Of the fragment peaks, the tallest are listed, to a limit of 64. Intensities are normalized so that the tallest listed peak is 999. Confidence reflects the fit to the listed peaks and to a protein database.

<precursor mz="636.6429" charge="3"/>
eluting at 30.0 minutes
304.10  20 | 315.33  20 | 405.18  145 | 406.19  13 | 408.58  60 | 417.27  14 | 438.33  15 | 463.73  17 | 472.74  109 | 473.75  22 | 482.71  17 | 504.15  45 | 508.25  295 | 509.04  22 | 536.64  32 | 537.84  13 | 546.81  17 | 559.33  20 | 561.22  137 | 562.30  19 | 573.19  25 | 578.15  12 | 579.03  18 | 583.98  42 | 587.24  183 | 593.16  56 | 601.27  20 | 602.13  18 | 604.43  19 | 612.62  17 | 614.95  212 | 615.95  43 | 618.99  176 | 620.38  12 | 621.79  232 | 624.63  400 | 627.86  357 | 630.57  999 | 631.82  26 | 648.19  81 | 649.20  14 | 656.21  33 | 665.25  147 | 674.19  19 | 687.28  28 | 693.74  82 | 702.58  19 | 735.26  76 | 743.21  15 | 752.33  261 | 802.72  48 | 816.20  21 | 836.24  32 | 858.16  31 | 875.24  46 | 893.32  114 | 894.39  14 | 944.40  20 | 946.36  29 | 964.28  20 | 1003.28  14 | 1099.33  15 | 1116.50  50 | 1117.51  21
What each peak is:
* 405.18 = y3+
* 406.19 = y3+ isotope
* 472.74 = b6++
* 504.15 = y4+
* 508.25 = b7++
* 536.64 = b8++
* 559.33 = b3+
* 561.22 = y5+
* 562.30 = y5+ isotope
* 587.24 = b9++
* 621.79 = b10-H2O++
* 648.19 = y6+
* 649.20 = y6+ isotope
* 665.25 = b11-H2O++
* 687.28 = b4+
* 693.74 = b12-H2O++
* 735.26 = y7+
* 752.33 = b13++
* 802.72 = b14++
* 816.20 = b5+
* 836.24 = y8+
* 893.32 = y9+
* 894.39 = y9+ isotope
* 944.40 = b6+
* 946.36 = y10-H2O+
First choice: [TMT6plex]-EAEQEQAGTSSGVTER (firm, 99%)
Modifications: a TMT 6/10/11-plex tag on the N-terminus | Elemental formula: C73[13C]4H127N22[15N]O33 | Calculated monoisotopic mass: 1906.9071 Da | Precursor error: -0.1 ppm | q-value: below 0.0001 | From protein: Ubiquitin carboxyl-terminal hydrolase 11 (Usp11, Q99K46) | Location: 637-652 | Species: Mus musculus

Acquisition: The biological material was derived from Mus musculus. Proteolysis was carried out with trypsin. The spectra were recorded with CID fragmentation. Fragment tolerance: 0.5 m/z.